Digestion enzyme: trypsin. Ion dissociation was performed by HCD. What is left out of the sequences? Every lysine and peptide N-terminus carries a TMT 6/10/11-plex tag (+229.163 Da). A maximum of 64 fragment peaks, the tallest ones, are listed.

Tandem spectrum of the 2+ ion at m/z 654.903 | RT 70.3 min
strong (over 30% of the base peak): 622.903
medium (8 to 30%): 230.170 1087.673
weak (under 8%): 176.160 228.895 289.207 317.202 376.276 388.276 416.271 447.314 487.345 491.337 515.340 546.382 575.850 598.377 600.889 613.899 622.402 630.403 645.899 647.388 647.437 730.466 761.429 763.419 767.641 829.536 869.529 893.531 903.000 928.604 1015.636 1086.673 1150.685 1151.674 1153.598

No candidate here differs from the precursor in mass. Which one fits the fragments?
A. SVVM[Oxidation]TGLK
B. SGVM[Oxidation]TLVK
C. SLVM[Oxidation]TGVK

Candidate A: SVVM[Oxidation]TGLK.

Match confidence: confident
What each peak is:
- 622.903: parent-CH4SO++
- 230.170: tag ion
- 487.345: a3
- 416.271: b2
- 376.276: y1
- 317.202: b1
- 515.340: b3
- 730.466: y5-CH4SO
- 829.536: y6-CH4SO
- 388.276: a2
- 546.382: y3
- 645.899: parent-H2O++
- 928.604: y7-CH4SO
- 598.377: b4-CH4SO
- 869.529: b7-CH4SO
- 289.207: a1
- 630.403: y4-NH3
- 763.419: b5
- 893.531: y6